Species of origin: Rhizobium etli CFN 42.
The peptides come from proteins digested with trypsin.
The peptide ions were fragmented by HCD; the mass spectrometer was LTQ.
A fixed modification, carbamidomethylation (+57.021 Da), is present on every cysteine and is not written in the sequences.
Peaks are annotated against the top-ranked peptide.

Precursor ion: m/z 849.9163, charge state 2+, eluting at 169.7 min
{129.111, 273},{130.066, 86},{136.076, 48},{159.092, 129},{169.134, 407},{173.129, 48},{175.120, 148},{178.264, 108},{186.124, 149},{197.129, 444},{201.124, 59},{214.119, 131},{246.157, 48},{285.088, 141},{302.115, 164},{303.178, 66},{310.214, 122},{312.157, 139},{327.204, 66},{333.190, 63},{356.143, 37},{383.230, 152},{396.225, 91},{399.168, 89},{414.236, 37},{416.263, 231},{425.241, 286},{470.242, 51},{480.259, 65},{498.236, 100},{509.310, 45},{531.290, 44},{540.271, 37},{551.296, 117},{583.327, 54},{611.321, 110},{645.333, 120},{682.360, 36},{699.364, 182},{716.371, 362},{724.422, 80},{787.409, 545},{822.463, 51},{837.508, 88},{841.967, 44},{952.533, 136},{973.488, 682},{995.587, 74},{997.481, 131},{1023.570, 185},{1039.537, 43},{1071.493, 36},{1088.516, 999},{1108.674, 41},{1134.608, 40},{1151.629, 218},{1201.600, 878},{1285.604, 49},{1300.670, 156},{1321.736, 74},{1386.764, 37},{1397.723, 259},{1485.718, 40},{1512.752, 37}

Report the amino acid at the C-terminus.
Arginine, R.

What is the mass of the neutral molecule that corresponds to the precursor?
The m/z less the proton mass (1.00728), all multiplied by 2, is 1697.818 Da.

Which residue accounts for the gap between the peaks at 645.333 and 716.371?
gap=71.038; residue=alanine (A); residue mass=71.037

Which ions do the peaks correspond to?
y1 +R = 175.120, y2 +A = 246.157, y3 +G = 303.178, y4 +L = 416.263, y5 +D = 531.290, y6 +N = 645.333, y7 +A = 716.371, y8 +A = 787.409, y9 +W = 973.488, y10 +D = 1088.516, y11 +I = 1201.600, y12 +V = 1300.670, y13 +P = 1397.723, y13^2+ = 699.364, y14 +D = 1512.752, b2 +WD = 302.115, b3 +P = 399.168, b4 +V = 498.236, b5 +I = 611.321, y10-NH3 = 1071.493, a4 = 470.242, a5 = 583.327, internal PV-CO = 169.134, internal PV = 197.129, internal PVI = 310.214, internal DPV = 312.157, internal DPVI = 425.241, internal PVIDWA = 682.360, W immonium = 159.092

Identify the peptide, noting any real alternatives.
#1 WDPVIDWAANDLGAR	secure

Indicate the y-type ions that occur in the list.
y1, y2, y3, y4, y5, y6, y7, y8, y9, y10, y11, y12, y13 and y14.

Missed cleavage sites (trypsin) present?
No missed cleavages.

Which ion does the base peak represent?
m/z 1088.516 is assigned as y10, that is, the last 10 residues (DWAANDLGAR), charge 1+.

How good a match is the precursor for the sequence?
Theoretical m/z = 849.9154, thus error = +1.1 ppm.